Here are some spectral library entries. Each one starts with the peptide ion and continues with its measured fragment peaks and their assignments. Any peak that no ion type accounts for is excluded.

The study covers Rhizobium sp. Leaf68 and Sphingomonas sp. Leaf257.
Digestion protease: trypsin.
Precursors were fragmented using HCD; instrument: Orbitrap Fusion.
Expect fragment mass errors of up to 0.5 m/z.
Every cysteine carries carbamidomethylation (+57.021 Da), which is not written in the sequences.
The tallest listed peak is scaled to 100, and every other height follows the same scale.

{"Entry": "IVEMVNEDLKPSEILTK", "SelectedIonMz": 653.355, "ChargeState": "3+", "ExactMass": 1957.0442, "MZ": [129.0, 147.0, 185.1, 213.1, 248.1, 342.2, 361.3, 458.2, 694.1, 743.5, 787.5, 788.3, 809.1, 864.6, 873.6, 923.3], "relInt": [21, 38, 100, 32, 21, 16, 20, 13, 36, 26, 44, 17, 38, 22, 87, 22], "ion": ["y1-18", "y1", "a2", "b2", "y2", "b3", "y3", "y8(2+)", "y12(2+)", "y13(2+)", "y7", "y7 iso1", "y14(2+)", "y15-18(2+)", "y15(2+)", "y16(2+)"]}
Assignment confidence: 99%

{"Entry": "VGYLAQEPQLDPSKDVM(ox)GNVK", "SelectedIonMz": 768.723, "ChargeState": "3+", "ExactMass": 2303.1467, "MZ": [129.1, 136.1, 147.1, 157.1, 320.2, 405.2, 433.2, 476.2, 545.8, 772.6, 827.9, 837.1, 900.9, 936.7, 993.2, 1090.5], "relInt": [12, 92, 17, 11, 52, 29, 11, 10, 27, 100, 24, 22, 19, 72, 26, 20], "ion": ["a2 or y1-18", "imm. Y", "y1", "b2", "b3", "a4", "b4", "a5", "y10(2+)", "y14(2+)", "y15-18(2+)", "y15(2+)", "y16(2+)", "y17(2+)", "y18(2+)", "y10"]}
Assignment confidence: 99%